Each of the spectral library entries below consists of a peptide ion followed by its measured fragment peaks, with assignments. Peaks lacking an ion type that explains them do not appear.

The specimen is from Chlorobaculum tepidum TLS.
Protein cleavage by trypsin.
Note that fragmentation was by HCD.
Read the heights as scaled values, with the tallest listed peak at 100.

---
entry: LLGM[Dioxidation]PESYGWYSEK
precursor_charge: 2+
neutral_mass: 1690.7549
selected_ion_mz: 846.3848
ions:
  193.064: 9  # int(GM[Dioxidation]-28)
  199.108: 18  # int(PE-28)
  199.181: 100  # a2
  221.059: 22  # int(GM[Dioxidation])
  227.103: 25  # int(PE)
  227.176: 45  # b2
  233.093: 3  # int(SY-18)
  244.109: 5  # int(GW)
  251.103: 6  # int(SY)
  258.145: 5  # y2-18
  276.157: 6  # y2
  284.198: 45  # b3
  296.125: 9  # int(PES-18)
  308.125: 3  # int(SYG)
  314.135: 14  # int(PES)
  334.144: 30  # int(LGM[Dioxidation])
  363.189: 26  # y3
  390.134: 3  # int(M[Dioxidation]PE)
  407.172: 6  # int(YGW)
  419.233: 5  # a4
  431.197: 3  # int(LGM[Dioxidation]P)
  447.156: 4  # int(GM[Dioxidation]PE)
  447.228: 11  # b4
  477.202: 4  # int(PESY)
  494.205: 5  # int(SYGW)
  508.242: 3  # y4-18
  526.253: 27  # y4
  534.222: 3  # int(PESYG)
  614.272: 4  # y10-18(2+)
  623.277: 14  # y10(2+)
  712.333: 15  # y5
  720.303: 11  # int(PESYGW)
  751.343: 3  # y6-18
  769.355: 36  # y6
  932.420: 19  # y7
  1001.441: 3  # y8-18
  1019.453: 31  # y8
  1130.486: 3  # y9-18
  1148.495: 12  # y9
  1227.541: 6  # y10-18
  1245.549: 57  # y10
  1465.607: 16  # y12
  1466.607: 23  # y12 iso1
Probability correct: 90%

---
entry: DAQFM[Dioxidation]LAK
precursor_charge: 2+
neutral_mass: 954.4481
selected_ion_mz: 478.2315
ions:
  187.071: 45  # b2
  200.139: 20  # y2-18
  201.123: 18  # y2-17
  218.150: 54  # y2
  331.234: 40  # y3
  424.191: 25  # int(FM[Dioxidation]L)
  494.264: 36  # y4
  641.332: 100  # y5
  752.365: 76  # y6-17
  769.391: 37  # y6
Probability correct: 90%